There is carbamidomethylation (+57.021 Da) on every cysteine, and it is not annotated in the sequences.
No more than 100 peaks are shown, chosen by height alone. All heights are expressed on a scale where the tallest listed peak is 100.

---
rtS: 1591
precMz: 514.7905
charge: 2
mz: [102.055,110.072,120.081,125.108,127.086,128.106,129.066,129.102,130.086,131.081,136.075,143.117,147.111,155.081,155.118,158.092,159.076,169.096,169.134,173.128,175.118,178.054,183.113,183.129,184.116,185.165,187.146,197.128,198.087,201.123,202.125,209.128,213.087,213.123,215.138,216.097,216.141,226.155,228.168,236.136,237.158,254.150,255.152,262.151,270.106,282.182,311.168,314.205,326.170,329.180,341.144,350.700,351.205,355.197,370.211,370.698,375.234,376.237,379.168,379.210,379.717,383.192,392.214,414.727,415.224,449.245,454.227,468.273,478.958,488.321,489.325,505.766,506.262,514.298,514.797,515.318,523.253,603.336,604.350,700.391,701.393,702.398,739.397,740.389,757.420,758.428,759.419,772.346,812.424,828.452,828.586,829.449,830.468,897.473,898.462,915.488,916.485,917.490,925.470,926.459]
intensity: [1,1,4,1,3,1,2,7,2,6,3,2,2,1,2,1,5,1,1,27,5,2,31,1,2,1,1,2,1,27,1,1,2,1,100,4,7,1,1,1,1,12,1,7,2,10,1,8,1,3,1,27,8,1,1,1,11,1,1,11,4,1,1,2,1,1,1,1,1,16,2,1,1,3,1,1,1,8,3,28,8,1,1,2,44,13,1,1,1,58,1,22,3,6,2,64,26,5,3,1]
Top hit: ISAGPDLISR
Confidence: 0.99
Calculated monoisotopic mass: 1027.5662 Da; Precursor mass error: +0.2 ppm; Matched intensity: 74%; From protein: Ribonuclease J1 (rnjA, Q45493); Residues: 480-489; Order taken from the database: none
Peak annotations:
m/z 175.118: y1
m/z 262.151: y2
m/z 375.234: y3
m/z 488.321: y4
m/z 603.336: y5
m/z 700.391: y6
m/z 350.700: y6(2+)
m/z 757.420: y7
m/z 379.210: y7(2+)
m/z 828.452: y8
m/z 414.727: y8(2+)
m/z 915.488: y9
m/z 201.123: b2
m/z 329.180: b4
m/z 158.092: y1-NH3
m/z 739.397: y7-H2O
m/z 740.389: y7-NH3
m/z 370.211: y7-H2O(2+)
m/z 370.698: y7-NH3(2+)
m/z 897.473: y9-H2O
m/z 898.462: y9-NH3
m/z 449.245: y9-H2O(2+)
m/z 183.113: b2-H2O
m/z 254.150: b3-H2O
m/z 311.168: b4-H2O
m/z 523.253: b6-H2O
m/z 173.128: a2
m/z 127.086: int(GP-CO)
m/z 129.066: int(AG)
m/z 131.081: int(SA-CO)
m/z 155.081: int(GP)
m/z 159.076: int(SA)
m/z 198.087: int(SAG-H2O)
m/z 213.087: int(PD)
m/z 216.097: int(SAG)
m/z 270.106: int(GPD)
m/z 314.205: int(LIS)
m/z 326.170: int(PDL)
m/z 341.144: int(AGPD)
m/z 383.192: int(GPDL)
m/z 184.116: b2-H2O iso1
m/z 202.125: b2 iso1
m/z 255.152: b3-H2O iso1
m/z 351.205: y6(2+) iso1
m/z 376.237: y3 iso1
m/z 489.325: y4 iso1
m/z 701.393: y6 iso1
m/z 702.398: y6 iso2
m/z 758.428: y7 iso1
m/z 829.449: y8 iso1
m/z 916.485: y9 iso1
m/z 917.490: y9 iso2

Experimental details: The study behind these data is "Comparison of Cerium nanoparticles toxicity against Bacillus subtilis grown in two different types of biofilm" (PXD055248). The sample material stems from Bacillus subtilis. Proteins were proteolysed with trypsin. The mass spectrometer used for acquisition was Q Exactive.